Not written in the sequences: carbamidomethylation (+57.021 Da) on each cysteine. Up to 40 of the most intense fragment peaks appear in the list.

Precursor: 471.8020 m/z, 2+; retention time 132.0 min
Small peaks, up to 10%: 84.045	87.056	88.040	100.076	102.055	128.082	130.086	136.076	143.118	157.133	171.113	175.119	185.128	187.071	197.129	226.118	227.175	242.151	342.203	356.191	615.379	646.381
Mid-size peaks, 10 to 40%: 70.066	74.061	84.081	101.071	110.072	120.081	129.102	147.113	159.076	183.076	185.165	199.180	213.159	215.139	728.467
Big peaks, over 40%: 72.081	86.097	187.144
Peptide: TLLNQLLK [fairly high]
Modified residues: none
Formula: C43H79N11O12
Calculated monoisotopic mass: 941.5910 Da
Precursor error: -1.6 ppm
Intensity explained: 57%
Backbone bonds with an ion: 3 of 7
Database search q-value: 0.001
Observed mass: 941.589 Da
Marked peaks:
| m/z | ion |
|---|---|
| 74.061 | a1 |
| 84.045 | imm Q-NH3 |
| 84.081 | imm K-NH3 |
| 86.097 | imm L/I |
| 87.056 | imm N |
| 101.071 | imm Q |
| 129.102 | y1-H2O |
| 130.086 | y1-NH3 |
| 147.113 | y1 |
| 187.144 | a2 |
| 197.129 | b2-H2O |
| 199.180 | int(LL-CO) |
| 215.139 | b2 |
| 227.175 | int(LL) |
| 242.151 | int(QL) |
| 356.191 | int(LNQ) |
| 615.379 | y5 |
| 728.467 | y6 |

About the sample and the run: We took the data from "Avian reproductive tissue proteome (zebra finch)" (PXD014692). Species sampled: Taeniopygia guttata. Sample conditions: run type: fraction series; extract: RIPA buffer protein extract, SDS-PAGE in-gel tryptic digest. The proteins underwent trypsin digestion. Acquired on Q Exactive with HCD.